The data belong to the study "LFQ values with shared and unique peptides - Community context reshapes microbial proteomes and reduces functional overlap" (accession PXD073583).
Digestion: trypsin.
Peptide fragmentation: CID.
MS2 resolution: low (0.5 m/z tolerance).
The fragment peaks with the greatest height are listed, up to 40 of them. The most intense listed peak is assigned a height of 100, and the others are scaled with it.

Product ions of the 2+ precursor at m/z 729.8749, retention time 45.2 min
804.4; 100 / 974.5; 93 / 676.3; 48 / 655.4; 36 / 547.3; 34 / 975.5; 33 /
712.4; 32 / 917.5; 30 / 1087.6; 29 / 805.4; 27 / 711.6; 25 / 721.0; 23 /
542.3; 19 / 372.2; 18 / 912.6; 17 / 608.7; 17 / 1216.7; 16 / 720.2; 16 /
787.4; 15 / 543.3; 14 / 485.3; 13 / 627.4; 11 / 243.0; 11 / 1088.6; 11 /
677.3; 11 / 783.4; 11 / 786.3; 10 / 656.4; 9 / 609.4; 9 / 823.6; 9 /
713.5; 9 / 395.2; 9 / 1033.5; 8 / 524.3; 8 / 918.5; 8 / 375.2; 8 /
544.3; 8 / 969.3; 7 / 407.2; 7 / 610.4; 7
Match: LEELGIQEGDTVR
Estimated confidence: 99%
Formula: C61H103N17O24 | Share of listed intensity explained: 79% | Bond coverage: 8 of 12 | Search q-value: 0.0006 | Source protein: GTPase Obg (obg, A0A1M5ZGL2) | Protein's organism: Butyrivibrio fibrisolvens | Precursor neutral mass: 1457.735 Da
Annotation:
  375.2 y3
  547.3 y5
  676.3 y6
  804.4 y7
  917.5 y8
  974.5 y9
  1087.6 y10
  1216.7 y11
  243.0 b2
  372.2 b3
  485.3 b4
  542.3 b5
  655.4 b6
  783.4 b7
  912.6 b8
  786.3 y7-H2O
  787.4 y7-NH3
  524.3 b5-H2O
  627.4 a6
  721.0 parent-H2O(2+)
  656.4 b6 iso1
  677.3 y6 iso1
  805.4 y7 iso1
  918.5 y8 iso1
  975.5 y9 iso1
  1088.6 y10 iso1